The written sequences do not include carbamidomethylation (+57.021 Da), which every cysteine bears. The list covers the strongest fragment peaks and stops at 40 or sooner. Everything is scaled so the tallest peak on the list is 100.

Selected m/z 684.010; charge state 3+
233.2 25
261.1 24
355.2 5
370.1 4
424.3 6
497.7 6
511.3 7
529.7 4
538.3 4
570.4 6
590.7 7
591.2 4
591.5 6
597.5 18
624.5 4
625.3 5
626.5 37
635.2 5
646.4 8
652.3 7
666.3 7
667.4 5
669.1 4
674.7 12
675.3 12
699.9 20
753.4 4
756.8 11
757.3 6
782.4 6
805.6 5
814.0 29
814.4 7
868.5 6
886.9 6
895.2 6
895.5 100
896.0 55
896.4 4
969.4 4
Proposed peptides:
1. LFYNNFASVVANGGHVNAR: very strong, 99%
Molecular formula: C92H136N28O26
Calculated mass: 2049.0181 Da
Intensity explained: 61%
Cleavages seen: 8 of 18
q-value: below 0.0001
Protein match: ER membrane protein complex subunit 10 (AB1Y20_021190, A0AB34JJF4)
Taxon: Prymnesium parvum
Order not shown by the fragments: S8-V9, V10-R19
Peak assignments: 233.2 is a2, 261.1 is b2, 424.3 is b3, 497.7 is y10 2+, 538.3 is b4, 590.7 is y12 2+, 597.5 is y17 3+, 626.5 is y13 2+, 646.4 is y18 3+, 652.3 is b5, 699.9 is y14 2+, 756.8 is y15 2+, 782.4 is b6-NH3, 814.0 is y16 2+, 895.5 is y9 or y17 2+

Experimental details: Source species: Prymnesium parvum. Experimental condition: strain: 12B1; material: lyophilized cell pellet; extract: tryptic peptides (urea/SDS lysate). For digestion, trypsin was used. MS instrument: Orbitrap Fusion | fragmentation: CID. Fragment masses are of low resolution, good to about 0.5 m/z.